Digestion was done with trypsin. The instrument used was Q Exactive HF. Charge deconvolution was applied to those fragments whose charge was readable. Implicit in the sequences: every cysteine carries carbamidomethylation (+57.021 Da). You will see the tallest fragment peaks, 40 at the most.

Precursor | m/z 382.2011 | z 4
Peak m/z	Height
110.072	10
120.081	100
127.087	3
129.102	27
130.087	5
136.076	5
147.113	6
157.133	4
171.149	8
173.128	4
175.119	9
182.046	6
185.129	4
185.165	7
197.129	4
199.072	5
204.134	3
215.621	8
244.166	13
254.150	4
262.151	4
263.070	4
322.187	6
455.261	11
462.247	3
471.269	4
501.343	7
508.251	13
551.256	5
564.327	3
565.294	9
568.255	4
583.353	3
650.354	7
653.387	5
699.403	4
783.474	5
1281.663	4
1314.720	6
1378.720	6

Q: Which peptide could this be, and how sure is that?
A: FPDM(+15.99)VHSLKPNPK
Certainty: 99%
Other possibilities: -

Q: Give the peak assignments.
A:
120.081: Imm-F
129.102: y1-H2O
244.166: y2
455.261: y4
110.072: Imm-H
1314.720: y12-CH4SO
147.113: y1
1378.720: y12
130.087: y1-NH3
783.474: y7
1281.663: y11
263.070: int DM(+15.99)
583.353: y5

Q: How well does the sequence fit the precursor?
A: The mass error is -0.4 ppm, as the calculated m/z is 382.2012.

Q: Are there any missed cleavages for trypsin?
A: No, none.

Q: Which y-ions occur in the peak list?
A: y1, y2, y4, y5, y7, y11 and y12.